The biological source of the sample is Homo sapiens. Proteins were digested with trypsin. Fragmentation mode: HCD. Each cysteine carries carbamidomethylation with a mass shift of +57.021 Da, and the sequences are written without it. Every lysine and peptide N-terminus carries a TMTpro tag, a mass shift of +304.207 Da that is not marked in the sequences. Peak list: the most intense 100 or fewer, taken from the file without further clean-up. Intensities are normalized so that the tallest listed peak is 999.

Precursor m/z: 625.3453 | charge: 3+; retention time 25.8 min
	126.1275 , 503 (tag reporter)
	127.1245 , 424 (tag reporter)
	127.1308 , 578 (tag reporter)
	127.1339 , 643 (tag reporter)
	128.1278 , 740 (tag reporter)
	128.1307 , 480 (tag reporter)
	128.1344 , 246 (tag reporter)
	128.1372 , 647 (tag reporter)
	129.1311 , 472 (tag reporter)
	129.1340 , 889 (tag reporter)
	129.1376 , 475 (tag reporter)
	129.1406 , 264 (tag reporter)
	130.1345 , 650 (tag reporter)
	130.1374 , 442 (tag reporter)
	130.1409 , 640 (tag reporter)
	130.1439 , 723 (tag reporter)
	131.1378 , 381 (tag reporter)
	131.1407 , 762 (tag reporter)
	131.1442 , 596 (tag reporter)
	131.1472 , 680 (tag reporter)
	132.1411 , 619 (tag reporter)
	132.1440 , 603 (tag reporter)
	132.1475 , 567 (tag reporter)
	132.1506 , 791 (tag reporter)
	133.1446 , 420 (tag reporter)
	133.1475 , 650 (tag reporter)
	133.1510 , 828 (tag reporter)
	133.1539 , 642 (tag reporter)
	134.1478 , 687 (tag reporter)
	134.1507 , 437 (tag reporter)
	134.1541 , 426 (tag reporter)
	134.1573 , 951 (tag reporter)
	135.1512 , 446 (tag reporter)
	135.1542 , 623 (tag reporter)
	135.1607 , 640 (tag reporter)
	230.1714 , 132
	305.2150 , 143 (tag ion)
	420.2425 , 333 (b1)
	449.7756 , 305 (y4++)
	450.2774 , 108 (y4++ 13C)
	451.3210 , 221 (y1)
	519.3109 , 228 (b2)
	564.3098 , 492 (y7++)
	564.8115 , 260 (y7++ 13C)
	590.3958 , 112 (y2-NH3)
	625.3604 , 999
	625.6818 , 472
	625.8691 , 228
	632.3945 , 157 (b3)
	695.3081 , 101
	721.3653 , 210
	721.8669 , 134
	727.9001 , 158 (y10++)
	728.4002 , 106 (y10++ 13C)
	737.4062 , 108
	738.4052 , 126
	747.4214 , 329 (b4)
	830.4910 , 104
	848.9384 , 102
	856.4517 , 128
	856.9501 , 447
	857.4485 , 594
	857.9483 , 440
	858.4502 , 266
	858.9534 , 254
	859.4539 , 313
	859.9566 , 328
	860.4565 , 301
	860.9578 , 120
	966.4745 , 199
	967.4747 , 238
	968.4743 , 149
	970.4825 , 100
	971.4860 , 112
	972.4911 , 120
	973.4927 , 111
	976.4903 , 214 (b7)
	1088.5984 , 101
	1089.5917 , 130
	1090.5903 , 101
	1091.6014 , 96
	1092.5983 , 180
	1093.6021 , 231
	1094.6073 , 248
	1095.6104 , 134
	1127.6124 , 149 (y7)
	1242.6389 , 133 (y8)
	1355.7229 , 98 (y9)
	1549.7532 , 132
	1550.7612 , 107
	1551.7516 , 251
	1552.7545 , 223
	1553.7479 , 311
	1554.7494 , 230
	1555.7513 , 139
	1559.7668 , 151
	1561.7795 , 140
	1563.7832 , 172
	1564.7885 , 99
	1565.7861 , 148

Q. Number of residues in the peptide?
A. 11 residues in total.

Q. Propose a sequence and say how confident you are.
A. DVIDGGDQYRK - firm, 99%

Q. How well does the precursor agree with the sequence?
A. The calculated m/z equals 625.3470; accordingly, the error equals -2.7 ppm.

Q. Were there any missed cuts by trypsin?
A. 1: after R10.